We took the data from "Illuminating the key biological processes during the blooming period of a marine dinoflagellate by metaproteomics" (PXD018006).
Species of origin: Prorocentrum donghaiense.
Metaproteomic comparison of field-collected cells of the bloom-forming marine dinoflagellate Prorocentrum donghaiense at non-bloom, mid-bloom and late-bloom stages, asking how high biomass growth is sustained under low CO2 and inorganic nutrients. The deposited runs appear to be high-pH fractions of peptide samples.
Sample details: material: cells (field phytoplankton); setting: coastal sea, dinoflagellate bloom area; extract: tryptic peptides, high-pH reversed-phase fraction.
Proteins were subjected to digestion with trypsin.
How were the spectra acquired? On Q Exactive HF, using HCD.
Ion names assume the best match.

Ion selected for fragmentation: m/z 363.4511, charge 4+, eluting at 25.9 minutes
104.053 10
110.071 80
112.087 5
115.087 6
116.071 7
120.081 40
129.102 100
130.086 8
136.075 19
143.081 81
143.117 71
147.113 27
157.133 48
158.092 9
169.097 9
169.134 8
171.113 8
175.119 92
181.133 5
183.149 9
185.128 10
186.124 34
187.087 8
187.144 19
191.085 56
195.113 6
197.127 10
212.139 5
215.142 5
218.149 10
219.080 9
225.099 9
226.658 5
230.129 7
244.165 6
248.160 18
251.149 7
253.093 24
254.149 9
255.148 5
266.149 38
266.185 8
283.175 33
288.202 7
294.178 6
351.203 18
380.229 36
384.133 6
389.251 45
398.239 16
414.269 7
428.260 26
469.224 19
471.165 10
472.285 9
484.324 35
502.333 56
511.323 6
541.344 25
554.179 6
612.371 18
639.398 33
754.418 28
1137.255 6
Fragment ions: 104.053 [imm. M] | 110.071 [imm. H] | 112.087 [imm. R-NH3] | 158.092 [y1-NH3] | 169.097 [b2-NH3] | 175.119 [y1] | 186.124 [b2] | 266.149 [b3-NH3] | 283.175 [b3] | 288.202 [y2] | 380.229 [b4] | 384.133 [int. MDH] | 389.251 [y3] | 471.165 [int. SMDH] | 484.324 [y4-H2O] | 502.333 [y4] | 639.398 [y5] | 754.418 [y6]
Ranked matches:
1) GKPPVSMDHLTIR (high)
Molecular formula: C63H107N19O18S
Theoretical neutral mass: 1449.7762 Da
Matched intensity: 40%
Bonds covered: 9 of 12
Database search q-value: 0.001
Protein: Sm domain-containing protein (PCOR1329_LOCUS48807, A0ABN9UIC6)
Precursor neutral mass: 1449.775 Da